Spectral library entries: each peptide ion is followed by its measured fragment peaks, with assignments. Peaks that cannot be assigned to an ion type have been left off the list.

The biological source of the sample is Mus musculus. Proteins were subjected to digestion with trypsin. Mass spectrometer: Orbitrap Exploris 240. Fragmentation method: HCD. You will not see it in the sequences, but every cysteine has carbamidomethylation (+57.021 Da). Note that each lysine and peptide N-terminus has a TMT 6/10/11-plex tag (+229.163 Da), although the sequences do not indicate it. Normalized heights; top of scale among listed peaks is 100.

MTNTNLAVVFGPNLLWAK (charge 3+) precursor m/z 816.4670
120.081=60 [immonium F]
159.092=8 [immonium W]
230.169=60 [cleaved tag]
325.186=11 [int(PNL)]
376.275=70 [y1]
382.208=5 [int(GPNL)]
447.313=100 [y2]
633.391=35 [y3]
746.475=16 [y4]
791.389=37 [b5]
904.475=14 [b6]
975.511=31 [b7]
1074.584=19 [b8]
1127.672=10 [y8]
1173.652=11 [b9]
1274.745=7 [y9]
How sure: 99%

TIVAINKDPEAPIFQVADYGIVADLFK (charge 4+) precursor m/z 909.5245
120.080=28 [immonium F]
136.075=18 [immonium Y]
143.118=4 [int(VA-CO)]
171.112=4 [int(VA)]
183.149=9 [int(PI-CO)]
187.071=1 [int(AD)]
200.139=2 [int(IN-CO)]
211.144=9 [int(PI)]
221.092=1 [int(YG)]
227.102=3 [int(PE)]
228.134=2 [int(IN)]
230.169=13 [cleaved tag]
251.102=2 [int(DY-CO)]
270.181=1 [int(GIV)]
276.134=16 [int(FQ)]
279.097=2 [int(DY)]
286.139=7 [int(VAD)]
298.139=4 [int(PEA)]
331.217=4 [b1]
334.175=2 [int(YGI)]
336.118=5 [int(DYG)]
358.212=5 [int(PIF)]
375.203=3 [int(FQV)]
376.275=32 [y1]
407.156=3 [int(ADYG)]
414.198=2 [int(QVAD)]
444.301=6 [b2]
449.201=1 [int(VADY)]
486.270=12 [int(PIFQ)]
523.344=45 [y2]
543.370=9 [b3]
585.339=4 [int(PIFQV)]
587.337=2 [int(NKD)]
599.899=11 [b7++]
614.407=11 [b4]
636.427=26 [y3]
657.413=66 [b8++]
705.938=1 [b9++]
727.490=7 [b5]
751.454=31 [y4]
770.460=35 [b10++]
796.974=3 [b11-H2O++]
805.978=100 [b11++]
822.491=41 [y5]
841.532=2 [b6]
854.505=8 [b12++]
902.042=3 [b13-H2O++]
921.559=33 [y6]
976.072=1 [b14-NH3++]
984.581=27 [b14++]
1040.103=2 [b15-NH3++]
1048.610=26 [b15++]
1091.664=12 [y8]
1098.144=5 [b16++]
1098.645=7 [b16++ 13C]
1133.661=2 [b17++]
1191.177=10 [b18++]
1198.790=1 [b7]
1254.728=3 [y9]
1301.220=2 [b20++]
1313.818=11 [b8]
1369.753=4 [y10]
1440.792=3 [y11]
1539.905=2 [b10]
1610.952=4 [b11]
How sure: 99%

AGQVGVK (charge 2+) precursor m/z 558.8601
186.087=4 [int(GQ)]
230.170=100 [cleaved tag]
273.212=22 [a1]
301.207=32 [b1]
330.233=2 [a2]
342.178=3 [int(GQVG)]
358.228=20 [b2]
376.275=64 [y1]
458.291=17 [a3]
475.343=12 [y2]
486.286=62 [b3]
532.365=70 [y3]
549.854=6 [prec-H2O++]
550.348=11 [prec-NH3++]
585.354=38 [b4]
631.433=43 [y4]
642.376=42 [b5]
713.449=16 [a6]
741.443=32 [b6]
742.458=3 [y5-NH3]
816.513=40 [y6]
How sure: 99%

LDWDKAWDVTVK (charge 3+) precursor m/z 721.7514
159.091=5 [immonium W]
230.170=100 [cleaved tag]
315.259=11 [a1]
343.254=19 [b1]
376.275=50 [y1]
458.280=56 [b2]
475.344=21 [y2]
558.826=18 [b5++]
576.391=38 [y3]
594.344=24 [b6++]
616.365=3 [a3]
644.360=6 [b3]
657.451=5 [y4-H2O]
675.459=58 [y4]
687.383=12 [b7++]
702.933=49 [y8++]
715.747=7 [prec-H2O+++]
716.081=10 [prec-NH3+++]
730.407=12 [int(WDKA)]
744.896=81 [b8++]
759.386=63 [b4]
760.447=7 [y9++]
790.486=26 [y5]
794.432=15 [b9++]
835.949=12 [b10-H2O++]
844.955=14 [b10++]
853.486=23 [y10++]
885.483=3 [b11-H2O++]
894.488=5 [b11++]
911.000=18 [y11++]
976.566=19 [y6]
1047.602=16 [y7]
1187.680=3 [b6]
1488.785=8 [b8]
How sure: 99%